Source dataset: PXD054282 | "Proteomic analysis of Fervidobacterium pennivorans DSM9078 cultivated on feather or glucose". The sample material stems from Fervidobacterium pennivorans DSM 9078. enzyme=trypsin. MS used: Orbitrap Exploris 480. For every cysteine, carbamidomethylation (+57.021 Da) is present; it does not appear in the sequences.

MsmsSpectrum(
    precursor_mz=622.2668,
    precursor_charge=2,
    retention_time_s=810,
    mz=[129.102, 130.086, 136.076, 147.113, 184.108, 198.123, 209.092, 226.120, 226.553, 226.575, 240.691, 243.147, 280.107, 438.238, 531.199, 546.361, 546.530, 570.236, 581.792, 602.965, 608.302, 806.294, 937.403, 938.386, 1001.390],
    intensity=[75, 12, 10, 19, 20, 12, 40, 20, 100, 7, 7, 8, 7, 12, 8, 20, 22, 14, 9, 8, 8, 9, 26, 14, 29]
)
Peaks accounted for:
- y(1)-H2O+, 129.10
- y(1)-NH3+, 130.09
- imm Y, 136.08
- y(1)+, 147.11
- b(2)-NH3+, 226.12
- b(2)+, 243.15
- b(5)-NH3++, 280.11
- y(3)+, 438.24
- b(7)+, 806.29
- y(8)+, 1001.39
Best candidate: NKGEM[Oxidation]DDYQK, 0.90
Modified residues: oxidation on M5
Molecular formula: C50H78N14O21S
Theoretical neutral mass: 1242.5187 Da
Precursor error: +0.3 ppm
Share of listed intensity explained: 39%
Backbone bonds with an ion: 3 of 9
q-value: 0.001
From protein: ABC-type sugar transport system, periplasmic component (Ferpe_0452, H9UAP9)
Protein positions: 241-250
Taxon: Fervidobacterium pennivorans
Measured neutral mass: 1242.519 Da
Order not fixed by the main ion series: N1-K2, G3-D7, Y8-Q9